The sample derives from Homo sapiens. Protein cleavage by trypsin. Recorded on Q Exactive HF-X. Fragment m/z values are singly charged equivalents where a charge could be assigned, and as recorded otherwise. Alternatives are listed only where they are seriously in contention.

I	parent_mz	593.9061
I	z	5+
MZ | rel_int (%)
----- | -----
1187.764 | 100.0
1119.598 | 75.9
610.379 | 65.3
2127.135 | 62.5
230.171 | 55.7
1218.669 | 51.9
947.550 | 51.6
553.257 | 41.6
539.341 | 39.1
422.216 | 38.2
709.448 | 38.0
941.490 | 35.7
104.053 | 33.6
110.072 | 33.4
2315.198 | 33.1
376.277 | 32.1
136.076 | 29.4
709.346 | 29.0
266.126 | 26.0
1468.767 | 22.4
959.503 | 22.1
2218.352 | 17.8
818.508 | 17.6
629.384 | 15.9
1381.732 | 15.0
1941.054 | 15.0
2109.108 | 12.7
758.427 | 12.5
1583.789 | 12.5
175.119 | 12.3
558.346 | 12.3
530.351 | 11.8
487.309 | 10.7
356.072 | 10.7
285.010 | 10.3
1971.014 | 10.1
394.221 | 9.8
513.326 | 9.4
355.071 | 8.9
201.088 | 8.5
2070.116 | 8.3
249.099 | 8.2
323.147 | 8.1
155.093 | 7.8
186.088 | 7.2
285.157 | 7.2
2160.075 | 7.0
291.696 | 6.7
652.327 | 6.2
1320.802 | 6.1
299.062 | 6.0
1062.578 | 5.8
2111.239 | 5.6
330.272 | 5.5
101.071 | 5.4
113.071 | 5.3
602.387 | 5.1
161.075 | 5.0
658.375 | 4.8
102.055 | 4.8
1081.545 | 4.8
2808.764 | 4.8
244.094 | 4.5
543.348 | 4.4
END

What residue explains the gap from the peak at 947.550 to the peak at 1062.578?
Observed difference: 115.028. Matching residue: aspartate (D). Residue mass: 115.027.

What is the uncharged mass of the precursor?
Computed: 2964.494 Da. Method: (m/z − 1.00728) × 5.

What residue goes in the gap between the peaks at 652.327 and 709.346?
Here the gap is 57.019, a match for glycine (G) with its residue mass of 57.021.

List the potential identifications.
HQGVMVGMGQK[TMT6plex]DSYVGDEAQSK[TMT6plex]R
Probability: 0.99
Other possibilities: nothing close

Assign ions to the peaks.
101.071 (immonium Q); 102.055 (immonium E); 104.053 (immonium M); 110.072 (immonium H); 136.076 (immonium Y); 175.119 (y1); 186.088 (internal QG); 201.088 (internal EA); 230.171 (whole tag); 249.099 (b2-NH3); 266.126 (b2); 285.157 (internal QGV); 323.147 (b3); 394.221 (a4); 422.216 (b4); 543.348 (internal GQK[TMT6plex]); 553.257 (b5); 602.387 (y3-NH3); 652.327 (b6); 658.375 (internal GQK[TMT6plex]D); 709.346 (b7); 818.508 (y5); 947.550 (y6); 1062.578 (y7); 1119.598 (y8); 1218.669 (y9); 1381.732 (y10); 1468.767 (y11); 1583.789 (y12); 1941.054 (y13); 2109.108 (y15-NH3)

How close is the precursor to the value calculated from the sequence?
By calculation the m/z is 593.9063, which means an error of -0.3 ppm.